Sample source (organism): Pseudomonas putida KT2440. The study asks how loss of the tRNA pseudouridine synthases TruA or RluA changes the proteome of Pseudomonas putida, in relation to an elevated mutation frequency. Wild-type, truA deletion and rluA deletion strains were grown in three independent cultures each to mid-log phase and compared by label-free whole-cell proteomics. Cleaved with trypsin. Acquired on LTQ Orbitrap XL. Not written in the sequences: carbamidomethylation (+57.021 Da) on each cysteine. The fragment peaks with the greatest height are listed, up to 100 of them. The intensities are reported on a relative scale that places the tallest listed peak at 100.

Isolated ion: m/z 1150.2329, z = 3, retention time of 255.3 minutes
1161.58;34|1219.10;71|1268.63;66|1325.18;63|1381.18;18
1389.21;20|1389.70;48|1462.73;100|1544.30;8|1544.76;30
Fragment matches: 1161.58 is y19^2; 1219.10 is y20^2; 1268.63 is y21^2; 1325.18 is y22^2; 1389.21 is y23^2; 1462.73 is y12
Suggested sequence: TTGTYFQLVDYSQIRPDLNDVDMSLWLTR via the M+1 peak
Conf.: 55%
Also possible: TTGTYFQ[+0.9840]LVDYSQIRPDLNDVDMSLWLTR (5%)